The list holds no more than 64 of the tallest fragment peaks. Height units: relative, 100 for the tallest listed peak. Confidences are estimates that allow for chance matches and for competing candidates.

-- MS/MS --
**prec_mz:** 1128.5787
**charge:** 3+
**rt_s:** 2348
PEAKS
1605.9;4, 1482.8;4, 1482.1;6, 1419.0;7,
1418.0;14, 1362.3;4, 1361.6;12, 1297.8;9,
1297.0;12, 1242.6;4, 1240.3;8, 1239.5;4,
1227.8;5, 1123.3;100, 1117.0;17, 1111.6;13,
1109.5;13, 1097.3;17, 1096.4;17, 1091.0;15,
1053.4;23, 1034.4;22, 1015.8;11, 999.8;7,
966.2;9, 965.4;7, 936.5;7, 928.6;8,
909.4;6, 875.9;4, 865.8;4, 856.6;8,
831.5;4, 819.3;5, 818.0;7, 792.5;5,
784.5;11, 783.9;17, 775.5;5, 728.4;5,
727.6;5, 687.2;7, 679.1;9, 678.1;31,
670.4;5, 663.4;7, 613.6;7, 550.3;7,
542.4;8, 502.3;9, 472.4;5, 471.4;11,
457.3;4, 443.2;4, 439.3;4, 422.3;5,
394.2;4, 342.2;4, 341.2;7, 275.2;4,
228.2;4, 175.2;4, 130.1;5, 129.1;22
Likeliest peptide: LNGHQLENHALKVSYIPDEQIAQGPENGRR, 99%
Theoretical neutral mass: 3382.7130 Da
Precursor mass error: +0.4 ppm
Organism: Homo sapiens
Stretches of unproven order: G3-H4, H9-V13, S14-I16, P17-D18, E19-A22, Q23-E26, N27-R29
Peak assignments: 678.1 (y12 2+ or b12 2+); 1053.4 (y28 3+); 1096.4 (b10-H2O); 783.9 (y14 2+); 1091.0 (y29 3+); 1418.0 (y25 2+); 1361.6 (y24 2+); 1297.0 (y23 2+); 1015.8 (b18 2+); 502.3 (y4); 550.3 (b5); 965.4 (y17 2+); 663.4 (b6); 1482.1 (y26 2+); 909.4 (b16 2+); 422.3 (b4); 792.5 (b7); 394.2 (a4); 831.5 (y15-H2O 2+); 175.2 (y1); 228.2 (b2); 1239.5 (y22 2+); 457.3 (y8 2+)

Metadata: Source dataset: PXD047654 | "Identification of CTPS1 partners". Source species: Homo sapiens. Sample details: strain: HEK293T; material: cells; extract: GFP-Trap immunoprecipitate, on-bead tryptic digest. The proteins had been digested by trypsin. Note that the data were acquired on Orbitrap Fusion with HCD fragmentation. Fragment tolerance: 0.5 m/z.